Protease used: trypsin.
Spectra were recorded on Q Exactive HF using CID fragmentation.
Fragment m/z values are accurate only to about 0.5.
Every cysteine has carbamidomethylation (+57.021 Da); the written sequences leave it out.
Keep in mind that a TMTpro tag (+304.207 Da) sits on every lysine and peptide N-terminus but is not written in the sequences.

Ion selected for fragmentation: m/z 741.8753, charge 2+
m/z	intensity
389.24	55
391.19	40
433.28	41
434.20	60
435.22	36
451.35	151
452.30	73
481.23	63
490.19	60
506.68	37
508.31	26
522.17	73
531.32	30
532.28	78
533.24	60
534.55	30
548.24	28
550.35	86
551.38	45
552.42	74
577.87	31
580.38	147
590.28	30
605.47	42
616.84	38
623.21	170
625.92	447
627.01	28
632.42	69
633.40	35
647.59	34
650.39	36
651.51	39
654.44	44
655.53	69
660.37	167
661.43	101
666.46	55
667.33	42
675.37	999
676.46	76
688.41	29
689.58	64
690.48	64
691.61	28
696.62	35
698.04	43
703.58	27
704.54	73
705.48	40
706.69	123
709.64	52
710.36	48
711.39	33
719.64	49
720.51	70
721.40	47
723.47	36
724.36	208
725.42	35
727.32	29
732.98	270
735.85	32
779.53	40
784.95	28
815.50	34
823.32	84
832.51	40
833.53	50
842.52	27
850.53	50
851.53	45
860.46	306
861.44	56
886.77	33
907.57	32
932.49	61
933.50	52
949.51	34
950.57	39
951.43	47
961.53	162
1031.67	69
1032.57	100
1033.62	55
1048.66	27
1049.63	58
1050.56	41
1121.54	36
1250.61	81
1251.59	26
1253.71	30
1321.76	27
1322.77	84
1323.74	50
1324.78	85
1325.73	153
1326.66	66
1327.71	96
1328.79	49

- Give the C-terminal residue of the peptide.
  It is aspartate (D).

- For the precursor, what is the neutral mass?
  1481.736 Da, obtained as 2 × (m/z − 1.00728).

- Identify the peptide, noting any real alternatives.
  1. QVQSLTCEVD (0.99)

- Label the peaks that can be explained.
  b5 860.46; precursor-18^2 732.98; y5 623.21; b3 660.37; b6 961.53; y7 823.32; b8 1250.61; b2 532.28; y4 522.17; a3 632.42; b5 isotope 861.44; y8 951.43; b1 433.28; b7 1121.54; b5-18 842.52; b8 isotope 1251.59

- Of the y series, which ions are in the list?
  y4, y5, y7 and y8.

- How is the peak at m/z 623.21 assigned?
  That's y5 at m/z 623.21, in other words the last 5 residues (TCEVD), charge 1+.

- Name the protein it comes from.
  Vimentin (VIM, P08670), residues 322 to 331.

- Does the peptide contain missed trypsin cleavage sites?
  No.